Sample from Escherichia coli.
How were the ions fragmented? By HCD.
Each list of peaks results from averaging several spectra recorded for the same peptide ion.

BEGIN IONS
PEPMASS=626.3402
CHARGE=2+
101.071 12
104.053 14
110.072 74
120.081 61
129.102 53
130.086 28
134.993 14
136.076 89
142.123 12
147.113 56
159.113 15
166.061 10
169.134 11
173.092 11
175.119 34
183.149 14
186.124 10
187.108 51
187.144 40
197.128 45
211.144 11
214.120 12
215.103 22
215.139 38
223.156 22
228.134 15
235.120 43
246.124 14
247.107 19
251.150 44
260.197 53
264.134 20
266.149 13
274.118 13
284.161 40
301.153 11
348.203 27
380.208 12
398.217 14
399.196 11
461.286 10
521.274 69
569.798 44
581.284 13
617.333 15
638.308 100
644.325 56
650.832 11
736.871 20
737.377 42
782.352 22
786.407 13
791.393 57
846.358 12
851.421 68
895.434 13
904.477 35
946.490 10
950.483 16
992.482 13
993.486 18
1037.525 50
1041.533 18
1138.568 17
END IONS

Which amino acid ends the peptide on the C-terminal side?
K = lysine.

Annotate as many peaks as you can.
{"imm(H)": 110.072, "imm(F)": 120.081, "y1-H2O+": 129.102, "y1-NH3+": 130.086, "y1+": 147.113, "a2+": 183.149, "b2+": 211.144, "y2+": 260.197, "b3+": 348.203, "internal HLF": 398.217, "b4+": 461.286, "y9++": 521.274, "y10++": 569.798, "p-H2O++": 617.333, "y6+": 644.325, "y7+": 791.393, "y8+": 904.477, "b9+": 992.482, "y9+": 1041.533}

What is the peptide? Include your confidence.
IPHLFPGDDLK [very strong]